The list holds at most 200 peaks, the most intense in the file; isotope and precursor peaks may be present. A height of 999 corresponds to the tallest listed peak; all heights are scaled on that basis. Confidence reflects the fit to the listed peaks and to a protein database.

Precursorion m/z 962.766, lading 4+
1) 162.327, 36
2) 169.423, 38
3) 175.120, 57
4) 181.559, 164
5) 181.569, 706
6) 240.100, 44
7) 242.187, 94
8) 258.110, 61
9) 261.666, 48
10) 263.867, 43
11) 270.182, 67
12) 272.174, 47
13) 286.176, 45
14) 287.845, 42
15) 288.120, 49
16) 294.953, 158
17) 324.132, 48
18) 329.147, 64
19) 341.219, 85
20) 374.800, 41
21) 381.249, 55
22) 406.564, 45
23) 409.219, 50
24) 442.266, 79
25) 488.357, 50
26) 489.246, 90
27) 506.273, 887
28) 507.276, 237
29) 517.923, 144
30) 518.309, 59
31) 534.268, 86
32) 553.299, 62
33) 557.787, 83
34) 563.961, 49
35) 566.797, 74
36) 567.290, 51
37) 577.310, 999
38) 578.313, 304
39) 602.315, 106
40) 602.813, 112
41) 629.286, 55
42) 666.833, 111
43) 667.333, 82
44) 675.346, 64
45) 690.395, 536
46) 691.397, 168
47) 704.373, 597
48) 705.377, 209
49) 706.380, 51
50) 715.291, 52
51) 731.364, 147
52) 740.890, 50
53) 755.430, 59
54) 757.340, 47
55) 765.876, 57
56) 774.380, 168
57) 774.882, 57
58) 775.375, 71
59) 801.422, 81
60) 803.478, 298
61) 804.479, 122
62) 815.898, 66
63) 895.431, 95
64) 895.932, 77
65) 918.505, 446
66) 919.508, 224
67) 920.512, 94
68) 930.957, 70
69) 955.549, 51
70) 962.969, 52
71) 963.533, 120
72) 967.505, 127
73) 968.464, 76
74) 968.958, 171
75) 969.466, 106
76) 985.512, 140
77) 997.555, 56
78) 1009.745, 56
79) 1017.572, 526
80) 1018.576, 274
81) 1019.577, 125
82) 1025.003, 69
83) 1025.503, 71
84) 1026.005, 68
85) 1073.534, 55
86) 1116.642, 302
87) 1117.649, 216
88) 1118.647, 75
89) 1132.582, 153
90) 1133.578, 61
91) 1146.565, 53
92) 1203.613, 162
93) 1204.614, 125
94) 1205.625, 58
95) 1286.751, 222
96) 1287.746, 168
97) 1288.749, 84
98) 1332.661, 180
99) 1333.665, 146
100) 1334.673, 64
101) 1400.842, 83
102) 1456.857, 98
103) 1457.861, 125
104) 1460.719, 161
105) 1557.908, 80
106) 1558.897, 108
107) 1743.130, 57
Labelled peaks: y1 +R 175.120 | y3 +YA 409.219 | y4 +P 506.273 | y5 +A 577.310 | y6 +L 690.395 | y7 +L 803.478 | y8 +D 918.505 | y9 +V 1017.572 | y10 +V 1116.642 | y11 +K(ac) 1286.751 | y13 +GI 1456.857 | y14 +T 1557.908 | b3 +K(ac)PI 381.249 | b4 +H 518.309 | b6 +AD 704.373 | b7 +P 801.422 | b9 +PS 985.512 | b10 +F 1132.582 | b10²⁺ 566.797 | b11 +A 1203.613 | b11²⁺ 602.315 | b12 +E 1332.661 | b12²⁺ 666.833 | b13 +Q 1460.719 | b14²⁺ +S 774.380 | b18²⁺ 968.464 | b19²⁺ +I 1025.003 | y4-NH3 489.246 | b9-H2O 967.505 | b10-H2O²⁺ 557.787 | b15-H2O²⁺ 815.898 | b17-NH3²⁺ 895.431 | internal EQ-H2O 240.100 | internal K(ac)V-CO 242.187 | internal EQ 258.110 | internal K(ac)V 270.182 | internal SAE 288.120 | internal HAD 324.132 | internal AEQ 329.147 | internal GIK(ac) 341.219 | internal TGIK(ac) 442.266 | internal PIHAD 534.268 | y4 iso1 507.276 | y5 iso1 578.313 | b11²⁺ iso1 602.813 | b12²⁺ iso1 667.333 | y6 iso1 691.397 | b6 iso1 705.377 | b6 iso2 706.380 | b14²⁺ iso1 774.882 | y7 iso1 804.479 | b17-NH3²⁺ iso1 895.932 | y8 iso1 919.508 | y8 iso2 920.512 | b18²⁺ iso1 968.958 | b18²⁺ iso2 969.466 | y9 iso1 1018.576 | y9 iso2 1019.577 | b19²⁺ iso1 1025.503 | b19²⁺ iso2 1026.005 | y10 iso1 1117.649 | y10 iso2 1118.647 | b10 iso1 1133.578 | b11 iso1 1204.614 | b11 iso2 1205.625 | y11 iso1 1287.746 | y11 iso2 1288.749 | b12 iso1 1333.665 | b12 iso2 1334.673 | y13 iso1 1457.861
Rank 1: K(ac)PIHADPPSFAEQSTSAEILETGIK(ac)VVDLLAPYAR, probability 85%
Modified residues: acetylation on K1 and acetylation on K25
Elemental formula: C174H275N43O55
Calculated monoisotopic mass: 3847.0044 Da
Matched intensity: 79%
Cleavages seen: 24 of 34
Organism: Saccharomyces cerevisiae
Observed mass: 3847.035 Da

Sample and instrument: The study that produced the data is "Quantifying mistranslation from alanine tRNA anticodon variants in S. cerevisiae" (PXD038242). Species: Saccharomyces cerevisiae. Experimental condition: material: cells; medium: medium lacking leucine and uracil. The protein sample was treated with trypsin for digestion. Instrument used: Orbitrap Eclipse. Fragmentation used: HCD.